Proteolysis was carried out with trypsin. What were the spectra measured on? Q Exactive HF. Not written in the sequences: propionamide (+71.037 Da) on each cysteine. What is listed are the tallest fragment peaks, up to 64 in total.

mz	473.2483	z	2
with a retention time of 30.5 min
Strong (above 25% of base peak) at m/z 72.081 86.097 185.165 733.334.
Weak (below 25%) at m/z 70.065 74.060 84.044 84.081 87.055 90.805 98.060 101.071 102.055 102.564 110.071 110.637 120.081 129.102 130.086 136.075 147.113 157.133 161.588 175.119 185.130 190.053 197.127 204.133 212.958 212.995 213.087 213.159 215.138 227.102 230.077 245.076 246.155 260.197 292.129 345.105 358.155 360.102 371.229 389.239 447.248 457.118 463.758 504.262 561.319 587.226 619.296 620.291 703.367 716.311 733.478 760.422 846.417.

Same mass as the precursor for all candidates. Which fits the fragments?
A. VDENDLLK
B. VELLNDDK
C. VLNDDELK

Option C. A count of matched b and y ions gives 3 for A, 2 for B and 8 for C.

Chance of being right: 0.99
Interpreted peaks:
imm(V)	72.081
imm(E-H2O)	84.044
imm(K-NH3)	84.081
imm(L/I)	86.097
imm(N)	87.055
imm(E)	102.055
y1-H2O	129.102
y1-NH3	130.086
y1	147.113
a2	185.165
b2	213.159
internal-ND	230.077
internal-DE	245.076
y2	260.197
internal-NDD	345.105
internal-DDE	360.102
y3-H2O	371.229
y3	389.239
y4	504.262
y5	619.296
y6-NH3	716.311
y6	733.334
y7	846.417